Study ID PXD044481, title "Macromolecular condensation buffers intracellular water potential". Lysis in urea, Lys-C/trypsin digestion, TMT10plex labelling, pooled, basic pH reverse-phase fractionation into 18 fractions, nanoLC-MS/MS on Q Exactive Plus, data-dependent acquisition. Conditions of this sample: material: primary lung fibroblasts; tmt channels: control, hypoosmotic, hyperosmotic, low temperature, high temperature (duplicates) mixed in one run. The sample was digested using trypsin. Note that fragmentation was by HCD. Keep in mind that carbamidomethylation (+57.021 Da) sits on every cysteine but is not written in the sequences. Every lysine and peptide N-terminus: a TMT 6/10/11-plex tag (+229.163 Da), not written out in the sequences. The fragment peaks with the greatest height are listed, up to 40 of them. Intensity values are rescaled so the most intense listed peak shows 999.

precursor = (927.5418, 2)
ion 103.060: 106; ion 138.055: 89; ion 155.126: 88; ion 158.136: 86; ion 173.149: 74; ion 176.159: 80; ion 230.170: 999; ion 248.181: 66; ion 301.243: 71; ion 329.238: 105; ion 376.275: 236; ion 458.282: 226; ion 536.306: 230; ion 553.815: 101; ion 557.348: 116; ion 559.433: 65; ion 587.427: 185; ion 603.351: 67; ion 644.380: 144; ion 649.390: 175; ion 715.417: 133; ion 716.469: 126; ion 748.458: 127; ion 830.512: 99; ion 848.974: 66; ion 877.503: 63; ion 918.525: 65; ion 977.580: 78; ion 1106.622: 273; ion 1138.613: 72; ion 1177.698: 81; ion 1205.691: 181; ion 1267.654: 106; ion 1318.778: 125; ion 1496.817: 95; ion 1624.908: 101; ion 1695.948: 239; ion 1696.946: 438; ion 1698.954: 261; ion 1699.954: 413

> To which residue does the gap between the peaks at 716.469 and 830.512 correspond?
A difference of 114.043 is observed; it matches asparagine (N), residue mass 114.043.

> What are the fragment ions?
intact tag at 230.170 | b5 at 1106.622 | y1 at 376.275 | y2 at 536.306 | b1 at 587.427 | b6 at 1205.691 | y3 at 649.390 | y4 at 748.458 | b2 at 716.469 | b7 at 1318.778 | y8 at 1267.654 | b5^2+ at 553.815 | b3 at 830.512 | a6 at 1177.698 | b4 at 977.580 | y7 at 1138.613 | b6^2+ at 603.351 | a1 at 559.433 | y5 at 877.503

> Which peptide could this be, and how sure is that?
#1 KENFEVLCK | firm

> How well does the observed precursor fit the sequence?
Theoretical m/z 927.5417; mass error +0.1 ppm.